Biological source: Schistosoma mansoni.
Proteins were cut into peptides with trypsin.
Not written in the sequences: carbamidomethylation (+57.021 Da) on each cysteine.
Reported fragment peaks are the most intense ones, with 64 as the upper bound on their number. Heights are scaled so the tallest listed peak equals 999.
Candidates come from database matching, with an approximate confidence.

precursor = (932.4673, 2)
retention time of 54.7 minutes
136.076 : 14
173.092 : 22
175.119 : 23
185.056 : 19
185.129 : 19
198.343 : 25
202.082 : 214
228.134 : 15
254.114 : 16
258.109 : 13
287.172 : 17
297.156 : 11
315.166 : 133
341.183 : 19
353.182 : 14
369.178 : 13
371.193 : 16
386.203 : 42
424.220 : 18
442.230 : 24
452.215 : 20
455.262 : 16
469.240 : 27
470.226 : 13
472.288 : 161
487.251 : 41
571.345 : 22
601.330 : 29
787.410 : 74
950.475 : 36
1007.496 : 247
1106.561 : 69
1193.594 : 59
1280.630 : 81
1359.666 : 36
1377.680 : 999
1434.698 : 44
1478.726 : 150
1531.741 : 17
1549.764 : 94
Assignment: SNLATPSSVGYWEPVTR
Reliability: 99%
PTMs: none
Molecular formula: C83H126N22O27
Calculated mass: 1862.9163 Da
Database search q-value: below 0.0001
Protein's organism: Schistosoma mansoni
Neutral mass: 1862.920 Da
Assignments:
y_1+ 175.119
y_4+ 472.288
y_5+ 601.330
y_6+ 787.410
y_7+ 950.475
y_8+ 1007.496
y_9+ 1106.561
y_10+ 1193.594
y_11+ 1280.630
y_12+ 1377.680
y_13+ 1478.726
y_14+ 1549.764
b_2+ 202.082
b_3+ 315.166
b_4+ 386.203
b_5+ 487.251
y_4-NH3+ 455.262
y_12-H2O+ 1359.666
y_14-H2O+ 1531.741
b_2-NH3+ 185.056
b_3-H2O+ 297.156
b_4-NH3+ 369.178
b_5-H2O+ 469.240
b_5-NH3+ 470.226
a_3+ 287.172
int. AT 173.092
int. LA 185.129
int. NL 228.134
int. PSSV 371.193
imm Y 136.076